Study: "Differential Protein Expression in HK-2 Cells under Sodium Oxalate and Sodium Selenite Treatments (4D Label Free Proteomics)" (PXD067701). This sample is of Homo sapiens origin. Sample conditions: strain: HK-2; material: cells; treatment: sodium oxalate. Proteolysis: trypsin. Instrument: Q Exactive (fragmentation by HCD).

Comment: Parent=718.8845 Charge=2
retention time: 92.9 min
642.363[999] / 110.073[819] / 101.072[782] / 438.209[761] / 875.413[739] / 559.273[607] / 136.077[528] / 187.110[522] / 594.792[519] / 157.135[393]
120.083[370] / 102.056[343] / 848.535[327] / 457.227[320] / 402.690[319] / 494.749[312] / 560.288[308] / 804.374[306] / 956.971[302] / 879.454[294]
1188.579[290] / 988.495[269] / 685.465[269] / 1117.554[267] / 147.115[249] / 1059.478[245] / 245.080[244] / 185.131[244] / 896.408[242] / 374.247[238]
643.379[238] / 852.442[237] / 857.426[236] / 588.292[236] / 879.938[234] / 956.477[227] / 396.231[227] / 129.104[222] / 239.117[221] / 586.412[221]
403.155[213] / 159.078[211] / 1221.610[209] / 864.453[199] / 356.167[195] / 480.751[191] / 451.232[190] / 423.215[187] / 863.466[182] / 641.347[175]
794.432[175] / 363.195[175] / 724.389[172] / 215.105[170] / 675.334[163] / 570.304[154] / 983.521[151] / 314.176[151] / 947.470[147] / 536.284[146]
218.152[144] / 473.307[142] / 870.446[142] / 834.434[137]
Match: TGEDWYVLVGVAK, probable
Modified residues: none
Theoretical neutral mass: 1435.7347 Da
Mass error: +13.7 ppm
Matched intensity: 15%
Bond coverage: 8 of 12
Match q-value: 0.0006
Observed mass: 1435.754 Da
Specificity: one end was not made by the enzyme
What each peak is: 102.06: imm E, 129.10: y1-18, 136.08: imm Y, 147.12: y1, 159.08: b2, 218.15: y2, 374.25: y4, 403.16: b4, 473.31: y5, 685.47: y7, 848.54: y8